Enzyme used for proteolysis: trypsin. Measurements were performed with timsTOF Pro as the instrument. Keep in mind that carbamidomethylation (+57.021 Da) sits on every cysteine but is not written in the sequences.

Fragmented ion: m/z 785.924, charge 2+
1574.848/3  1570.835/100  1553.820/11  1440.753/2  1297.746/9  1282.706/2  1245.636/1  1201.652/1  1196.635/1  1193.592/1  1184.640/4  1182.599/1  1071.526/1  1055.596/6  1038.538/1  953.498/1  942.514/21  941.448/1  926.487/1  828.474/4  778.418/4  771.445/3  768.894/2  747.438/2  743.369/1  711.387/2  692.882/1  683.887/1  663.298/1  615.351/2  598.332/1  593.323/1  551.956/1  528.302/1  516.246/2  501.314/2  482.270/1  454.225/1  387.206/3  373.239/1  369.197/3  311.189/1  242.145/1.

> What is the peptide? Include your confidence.
WSIELNGGVNKPTR [very high, 99%]

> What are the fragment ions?
501.31 (y4+), 615.35 (y5+), 771.45 (y7+), 828.47 (y8+), 942.51 (y9+), 1055.60 (y10+), 528.30 (y10++), 1184.64 (y11+), 692.88 (y13++), 387.21 (b3+), 516.25 (b4+), 743.37 (b6+), 598.33 (y5-NH3+), 369.20 (b3-H2O+), 1570.84 (precursor+)

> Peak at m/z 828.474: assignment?
What appears at m/z 828.474 is y8+, namely the last 8 residues (GGVNKPTR), charge 1+.

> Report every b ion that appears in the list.
b3, b4 and b6.

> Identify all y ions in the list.
y4, y5, y7, y8, y9, y10, y11 and y13.

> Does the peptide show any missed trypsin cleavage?
The peptide contains none.